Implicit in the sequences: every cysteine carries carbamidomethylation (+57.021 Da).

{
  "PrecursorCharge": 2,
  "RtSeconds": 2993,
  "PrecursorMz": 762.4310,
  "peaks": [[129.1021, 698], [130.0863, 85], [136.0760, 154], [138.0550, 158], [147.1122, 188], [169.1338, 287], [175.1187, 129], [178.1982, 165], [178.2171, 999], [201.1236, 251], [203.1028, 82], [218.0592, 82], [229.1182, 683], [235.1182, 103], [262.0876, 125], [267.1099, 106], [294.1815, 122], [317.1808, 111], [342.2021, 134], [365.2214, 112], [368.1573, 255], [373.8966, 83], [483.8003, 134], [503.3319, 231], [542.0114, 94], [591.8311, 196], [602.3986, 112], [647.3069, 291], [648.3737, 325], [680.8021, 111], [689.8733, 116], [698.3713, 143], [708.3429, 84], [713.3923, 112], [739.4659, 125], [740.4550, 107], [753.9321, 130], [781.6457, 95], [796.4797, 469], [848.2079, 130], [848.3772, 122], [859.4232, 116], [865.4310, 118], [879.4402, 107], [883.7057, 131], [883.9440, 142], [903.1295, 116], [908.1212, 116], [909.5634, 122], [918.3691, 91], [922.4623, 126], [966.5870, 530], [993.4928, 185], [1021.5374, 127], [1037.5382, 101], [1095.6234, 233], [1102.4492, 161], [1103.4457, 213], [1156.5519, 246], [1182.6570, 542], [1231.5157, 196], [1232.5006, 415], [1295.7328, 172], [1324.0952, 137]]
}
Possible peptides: {"VEISEGLGHVSLRK": "almost certain"}
Elemental formula: C66H114N20O21
Theoretical neutral mass: 1522.8467 Da
Precursor mass error: +0.5 ppm
Intensity explained: 43%
Cleavages seen: 10 of 13
Order taken from the database: V1-E2, S11-R13
Peaks accounted for: [(129.1021, "y_1-H2O"), (130.0863, "y_1-NH3"), (147.1122, "y_1"), (201.1236, "a_2"), (229.1182, "b_2"), (342.2021, "b_3"), (483.8003, "y_9(2+)"), (503.3319, "y_4"), (591.8311, "y_11(2+)"), (602.3986, "y_5"), (648.3737, "y_12(2+)"), (739.4659, "y_6"), (796.4797, "y_7"), (909.5634, "y_8"), (922.4623, "b_9"), (966.5870, "y_9"), (1021.5374, "b_10"), (1095.6234, "y_10"), (1182.6570, "y_11"), (1295.7328, "y_12")]

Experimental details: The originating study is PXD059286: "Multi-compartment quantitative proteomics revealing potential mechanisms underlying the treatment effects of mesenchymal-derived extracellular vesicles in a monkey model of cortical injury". Organism: Macaca mulatta. Sample details: material: depleted plasma; health: cortical injury of primary motor cortex; time: 14 days after injury (before second infusion). Digestion protease: trypsin. Run on Orbitrap Fusion Lumos, fragmented with HCD.